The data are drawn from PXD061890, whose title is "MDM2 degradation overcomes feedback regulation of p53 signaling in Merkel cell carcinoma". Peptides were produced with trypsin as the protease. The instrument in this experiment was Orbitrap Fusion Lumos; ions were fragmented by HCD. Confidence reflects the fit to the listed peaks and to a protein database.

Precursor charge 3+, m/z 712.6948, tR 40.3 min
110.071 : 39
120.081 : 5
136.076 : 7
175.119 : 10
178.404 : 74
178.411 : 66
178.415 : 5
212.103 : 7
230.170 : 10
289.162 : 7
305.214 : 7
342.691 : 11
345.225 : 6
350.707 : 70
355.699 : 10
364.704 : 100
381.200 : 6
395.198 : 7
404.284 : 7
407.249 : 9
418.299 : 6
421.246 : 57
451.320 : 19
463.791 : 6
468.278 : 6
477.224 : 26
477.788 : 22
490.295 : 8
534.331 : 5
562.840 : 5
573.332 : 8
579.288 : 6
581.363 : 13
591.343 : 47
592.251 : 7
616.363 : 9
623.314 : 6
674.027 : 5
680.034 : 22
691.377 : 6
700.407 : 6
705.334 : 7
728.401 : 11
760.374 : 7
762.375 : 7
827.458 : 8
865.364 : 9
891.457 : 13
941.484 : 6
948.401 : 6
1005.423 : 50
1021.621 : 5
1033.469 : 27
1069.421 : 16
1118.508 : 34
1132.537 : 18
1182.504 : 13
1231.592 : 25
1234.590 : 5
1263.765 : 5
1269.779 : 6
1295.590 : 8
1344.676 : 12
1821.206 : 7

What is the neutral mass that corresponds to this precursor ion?
The value is 2135.063 Da, the product of (m/z − 1.00728) and 3.

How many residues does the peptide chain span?
16 residues long.

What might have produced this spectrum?
[TMTpro]-ANTHLLLGM[Oxidation]C[Carbamidomethyl]LDAC[Carbamidomethyl]AR
Posterior probability: 99%

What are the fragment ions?
364.704,b4^2+
421.246,b5^2+
1005.423,y9-CH4SO
591.343,b3
110.071,imm H
1118.508,y10-CH4SO
477.224,y4
1231.592,y11-CH4SO
477.788,b6^2+
1069.421,y9
1182.504,y10
1344.676,y12-CH4SO
728.401,b4
355.699,b4-H2O^2+
175.119,y1
865.364,y7
490.295,b2
1295.590,y11
573.332,b3-H2O
305.214,tag ion
705.334,y6
592.251,y5
700.407,a4
948.401,y8-CH4SO
534.331,b7^2+
562.840,b8^2+

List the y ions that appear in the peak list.
y1, y4, y5, y6, y7, y9, y10 and y11.

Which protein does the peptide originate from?
Tetratricopeptide repeat protein 19, mitochondrial (TTC19, Q6DKK2), residues 230 to 245.

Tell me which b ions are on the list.
b2, b3, b4, b5, b6, b7 and b8.

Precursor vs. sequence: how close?
The mass error is +0.7 ppm, as the calculated m/z is 712.6943.